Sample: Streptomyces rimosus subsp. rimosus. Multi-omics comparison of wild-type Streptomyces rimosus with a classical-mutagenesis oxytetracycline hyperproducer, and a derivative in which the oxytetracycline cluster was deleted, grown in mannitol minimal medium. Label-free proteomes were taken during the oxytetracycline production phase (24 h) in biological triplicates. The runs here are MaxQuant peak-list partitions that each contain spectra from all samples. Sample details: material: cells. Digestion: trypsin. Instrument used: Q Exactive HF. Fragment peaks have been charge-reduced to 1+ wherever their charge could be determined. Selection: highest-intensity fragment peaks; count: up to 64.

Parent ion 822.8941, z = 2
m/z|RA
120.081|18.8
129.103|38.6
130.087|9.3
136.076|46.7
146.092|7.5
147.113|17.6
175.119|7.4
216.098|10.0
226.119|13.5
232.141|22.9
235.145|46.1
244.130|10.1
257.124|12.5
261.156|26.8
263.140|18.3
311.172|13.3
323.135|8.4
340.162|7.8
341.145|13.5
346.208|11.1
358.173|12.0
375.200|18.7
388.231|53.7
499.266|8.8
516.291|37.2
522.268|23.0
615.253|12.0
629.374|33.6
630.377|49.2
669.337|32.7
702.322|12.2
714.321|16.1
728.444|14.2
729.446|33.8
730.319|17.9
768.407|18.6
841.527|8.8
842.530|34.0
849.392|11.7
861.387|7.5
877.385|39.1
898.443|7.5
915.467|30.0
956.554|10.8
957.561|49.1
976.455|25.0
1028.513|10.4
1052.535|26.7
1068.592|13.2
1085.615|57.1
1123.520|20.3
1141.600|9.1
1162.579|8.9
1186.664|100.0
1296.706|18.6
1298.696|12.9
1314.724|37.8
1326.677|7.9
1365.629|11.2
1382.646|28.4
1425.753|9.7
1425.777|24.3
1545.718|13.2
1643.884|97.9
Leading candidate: VYSDQHFVFFNNK - secure
Modified residues: none; Chemical formula: C78H105N19O21; Monoisotopic mass: 1643.7732 Da; Bonds covered: 10 of 12; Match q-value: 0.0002; Source protein: General stress protein 16U (yceD5, A0ABY3Z090); Location: 54-66; Organism: Streptomyces rimosus; Order not fixed by the main ion series: S3-Q5
Fragment annotation:
mz,ion
120.081,imm(F)
129.103,y1-18
130.087,y1-17
136.076,imm(Y)
147.113,y1
235.145,a2
244.130,y2-17
261.156,y2
263.140,b2
358.173,y3-17
375.200,y3
522.268,y4
669.337,y5
702.322,a6
730.319,b6
768.407,y6
849.392,a7
877.385,b7
898.443,y7-17
915.467,y7
976.455,b8
1052.535,y8
1123.520,b9
1365.629,y11-17
1382.646,y11
1545.718,y12